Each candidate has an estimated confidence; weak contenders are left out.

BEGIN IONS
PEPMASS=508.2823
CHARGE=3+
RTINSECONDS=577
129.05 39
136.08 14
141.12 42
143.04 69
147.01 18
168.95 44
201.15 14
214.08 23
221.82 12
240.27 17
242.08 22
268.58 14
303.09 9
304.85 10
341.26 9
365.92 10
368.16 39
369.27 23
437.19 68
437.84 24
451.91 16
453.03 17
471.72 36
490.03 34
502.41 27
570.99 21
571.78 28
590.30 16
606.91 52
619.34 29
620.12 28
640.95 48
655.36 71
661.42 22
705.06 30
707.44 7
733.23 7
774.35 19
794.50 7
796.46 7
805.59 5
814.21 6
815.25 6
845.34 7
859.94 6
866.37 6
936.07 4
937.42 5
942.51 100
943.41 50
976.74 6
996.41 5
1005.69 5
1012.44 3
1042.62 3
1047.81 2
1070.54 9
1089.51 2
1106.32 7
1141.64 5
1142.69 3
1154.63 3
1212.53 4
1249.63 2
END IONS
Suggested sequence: AAAPAAQPALAARSEK
Confidence: very strong
Not ruled out: none
Modifications: none | Chemical formula: C65H111N21O21 | Precursor error: -0.8 ppm | Matched intensity: 51% | Cleavages seen: 10 of 15 | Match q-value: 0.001 | Measured neutral mass: 1521.825 Da
What each peak is: 129.05 = y1-18, 143.04 = b2, 147.01 = y1, 214.08 = b3, 437.19 = y13^3+, 471.72 = y9^2+, 502.41 = p-18^3+, 571.78 = y11^2+ or b13-18^2+, 590.30 = y5, 606.91 = y12^2+, 655.36 = y13^2+, 661.42 = y6, 774.35 = y7, 942.51 = y9, 943.41 = y9 13C, 1070.54 = y10, 1141.64 = y11, 1212.53 = y12

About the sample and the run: Peptides were produced with trypsin as the protease. Mass spectrometer Orbitrap Fusion, fragmentation HCD. The fragment scans are low resolution (about ±0.5 m/z).